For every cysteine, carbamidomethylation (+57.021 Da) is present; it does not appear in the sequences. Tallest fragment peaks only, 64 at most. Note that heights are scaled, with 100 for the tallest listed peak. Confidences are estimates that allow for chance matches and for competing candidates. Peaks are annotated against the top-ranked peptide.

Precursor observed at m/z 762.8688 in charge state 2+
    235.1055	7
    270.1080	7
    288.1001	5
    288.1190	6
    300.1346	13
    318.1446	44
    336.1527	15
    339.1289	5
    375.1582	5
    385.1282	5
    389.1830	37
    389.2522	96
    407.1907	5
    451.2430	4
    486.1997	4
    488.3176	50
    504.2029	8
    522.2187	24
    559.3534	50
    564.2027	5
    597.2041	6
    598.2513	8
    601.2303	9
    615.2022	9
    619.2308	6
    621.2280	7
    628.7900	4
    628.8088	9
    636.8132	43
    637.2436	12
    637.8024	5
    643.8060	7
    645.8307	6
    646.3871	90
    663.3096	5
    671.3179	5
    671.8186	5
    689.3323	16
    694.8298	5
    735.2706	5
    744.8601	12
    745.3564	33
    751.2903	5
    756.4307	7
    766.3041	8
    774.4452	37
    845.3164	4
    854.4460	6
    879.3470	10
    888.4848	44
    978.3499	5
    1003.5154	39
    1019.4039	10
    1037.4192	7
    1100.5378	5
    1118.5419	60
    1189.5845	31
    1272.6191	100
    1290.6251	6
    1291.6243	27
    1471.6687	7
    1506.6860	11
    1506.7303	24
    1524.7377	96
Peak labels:
* 389.2522 = y3
* 488.3176 = y4
* 559.3534 = y5
* 646.3871 = y6
* 774.4452 = y7
* 888.4848 = y8
* 1003.5154 = y9
* 1118.5419 = y10
* 1189.5845 = y11
* 1290.6251 = y12
* 689.3323 = y13++
* 235.1055 = b2
* 336.1527 = b3
* 407.1907 = b4
* 522.2187 = b5
* 637.2436 = b6
* 751.2903 = b7
* 879.3470 = b8
* 1037.4192 = b10
* 756.4307 = y7-H2O
* 1100.5378 = y10-H2O
* 1272.6191 = y12-H2O
* 636.8132 = y12-H2O++
* 318.1446 = b3-H2O
* 389.1830 = b4-H2O
* 504.2029 = b5-H2O
* 619.2308 = b6-H2O
* 1019.4039 = b10-H2O
* 270.1080 = internal TAD-H2O
* 288.1190 = internal TAD
Proposed peptides:
- FSTADDNQSAVTIR (99%)
Elemental formula: C63H101N19O25 | Mass error: +0.9 ppm | Explained intensity: 70% | Bond coverage: 11 of 13 | From protein: Chaperone protein DnaK (dnaK, P20442) | Location: 421-434 | Protein's organism: Caulobacter vibrioides | Measured neutral mass: 1523.723 Da | Specificity: one end was not made by the enzyme | Order not fixed by the main ion series: T12-R14

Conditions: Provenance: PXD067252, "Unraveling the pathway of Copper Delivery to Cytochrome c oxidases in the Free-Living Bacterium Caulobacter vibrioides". The sample is from Caulobacter vibrioides NA1000. Enzyme: trypsin. MS/MS acquired on timsTOF Pro.